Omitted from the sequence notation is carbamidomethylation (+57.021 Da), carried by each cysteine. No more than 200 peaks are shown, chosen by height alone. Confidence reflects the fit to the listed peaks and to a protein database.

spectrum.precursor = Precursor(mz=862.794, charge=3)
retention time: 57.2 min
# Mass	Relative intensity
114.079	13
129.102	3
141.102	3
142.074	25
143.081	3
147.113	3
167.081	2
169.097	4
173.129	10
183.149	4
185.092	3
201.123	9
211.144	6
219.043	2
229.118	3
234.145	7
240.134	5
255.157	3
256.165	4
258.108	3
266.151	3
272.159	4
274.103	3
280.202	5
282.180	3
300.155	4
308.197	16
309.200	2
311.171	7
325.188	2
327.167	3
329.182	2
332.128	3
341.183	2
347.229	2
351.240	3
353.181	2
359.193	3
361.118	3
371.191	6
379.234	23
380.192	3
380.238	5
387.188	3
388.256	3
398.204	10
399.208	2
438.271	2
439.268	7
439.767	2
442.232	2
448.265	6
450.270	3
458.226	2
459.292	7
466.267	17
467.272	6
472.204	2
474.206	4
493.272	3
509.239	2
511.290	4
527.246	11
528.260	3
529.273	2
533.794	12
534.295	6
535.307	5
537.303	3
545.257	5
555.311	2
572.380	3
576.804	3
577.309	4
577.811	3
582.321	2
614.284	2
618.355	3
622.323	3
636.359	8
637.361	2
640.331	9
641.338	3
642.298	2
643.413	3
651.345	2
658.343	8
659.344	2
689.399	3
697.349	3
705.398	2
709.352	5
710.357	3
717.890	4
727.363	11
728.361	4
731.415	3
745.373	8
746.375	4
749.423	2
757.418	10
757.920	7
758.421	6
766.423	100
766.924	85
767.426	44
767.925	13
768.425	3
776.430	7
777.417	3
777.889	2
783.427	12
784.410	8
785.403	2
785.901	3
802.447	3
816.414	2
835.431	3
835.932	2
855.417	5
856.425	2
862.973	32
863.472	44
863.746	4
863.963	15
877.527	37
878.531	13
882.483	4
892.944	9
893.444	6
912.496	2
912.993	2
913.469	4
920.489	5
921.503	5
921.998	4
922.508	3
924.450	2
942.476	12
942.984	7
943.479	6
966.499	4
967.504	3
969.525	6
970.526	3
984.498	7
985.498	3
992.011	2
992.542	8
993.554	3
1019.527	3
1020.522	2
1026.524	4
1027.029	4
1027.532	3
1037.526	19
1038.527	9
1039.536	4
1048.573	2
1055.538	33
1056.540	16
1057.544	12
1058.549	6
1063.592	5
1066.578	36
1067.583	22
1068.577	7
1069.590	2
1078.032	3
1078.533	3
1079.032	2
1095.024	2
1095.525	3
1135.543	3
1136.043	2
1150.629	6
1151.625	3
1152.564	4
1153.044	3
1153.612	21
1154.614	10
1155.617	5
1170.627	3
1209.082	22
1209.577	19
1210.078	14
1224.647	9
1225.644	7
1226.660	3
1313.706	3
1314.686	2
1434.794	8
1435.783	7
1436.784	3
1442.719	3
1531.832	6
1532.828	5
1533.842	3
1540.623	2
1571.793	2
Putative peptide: SLASGQ(+0.98)LSPAAAPPLASPSVFTSTLSK
Probability correct: 99%
Bonds covered: 21 of 26
Organism: Homo sapiens
Order not shown by the fragments: S1-L2, G5-Q6, P9-A10, P14-L15, S23-T24
Peak labels: y15++ = 766.423 | y15++ isotope = 766.924 | y15++ 2nd isotope = 767.426 | y10 = 1066.578 | b12 = 1055.538 | int. APPL = 379.234 | y10 isotope = 1067.583 | y11 = 1153.612 | b12-H2O = 1037.526 | int. PPLAS = 466.267 | b12 isotope = 1056.540 | int. PPL = 308.197 | y15++ 3rd isotope = 767.925 | b12 2nd isotope = 1057.544 | y7 = 783.427 | y10++ = 533.794 | b8-H2O = 727.363 | b6-H2O = 527.246 | a2 = 173.129 | y11 isotope = 1154.614 | b5-H2O = 398.204 | y15-H2O++ = 757.418 | y12 = 1224.647 | b12-H2O isotope = 1038.527 | b2 = 201.123 | b7-H2O = 640.331 | b8 = 745.373 | y14 = 1434.794 | b7 = 658.343 | y6 = 636.359 | y10 2nd isotope = 1068.577 | y12 isotope = 1225.644 | int. PAAA = 311.171 | y15-H2O++ isotope = 757.920 | y2 = 234.145 | b11 = 984.498 | y15 = 1531.832 | y10++ isotope = 534.295 | int. SPSV = 371.191 | y9 = 969.525 | y15-H2O++ 2nd isotope = 758.421 | int. PL = 211.144 | int. PPLAS isotope = 467.272 | b12 3rd isotope = 1058.549 | int. PAA = 240.134 | y11 2nd isotope = 1155.617 | y19++ = 921.503 | int. APPL isotope = 380.238 | b6 = 545.257 | y5 = 535.307 | y15 isotope = 1532.828 | b11-H2O = 966.499 | b10 = 913.469 | b3 = 272.159 | b8-H2O isotope = 728.361 | y19++ isotope = 921.998 | y14++ = 717.890 | int. PL-CO = 183.149 | b8 isotope = 746.375 | int. PA = 169.097 | y8 = 882.483 | int. GQ(+0.98)L = 300.155 | y11++ = 577.309 | b12-H2O 2nd isotope = 1039.536 | int. SP = 185.092 | y19++ 2nd isotope = 922.508 | int. AA = 143.081 | int. PLA = 282.180 | b11-H2O isotope = 967.504 | y1 = 147.113 | y15 2nd isotope = 1533.842 | int. APP = 266.151 | b11 isotope = 985.498 | y1-H2O = 129.102 | b4 = 359.193 | int. SGQ(+0.98)L = 387.188 | y11++ isotope = 577.811 | int. PA-CO = 141.102 | y9 isotope = 970.526 | b7-H2O isotope = 641.338 | int. SPAA = 327.167 | int. SGQ(+0.98) = 274.103 | b5-H2O isotope = 399.208 | int. PPL isotope = 309.200 | y19-H2O++ = 912.496 | int. SP-H2O = 167.081 | b4-H2O = 341.183 | y19-H2O++ isotope = 912.993 | y10 3rd isotope = 1069.590 | y6 isotope = 637.361 | b7 isotope = 659.344 | y3 = 347.229 | int. LASG = 329.182 | y10-H2O = 1048.573

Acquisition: The origin of the sample is Homo sapiens. These are HCD spectra.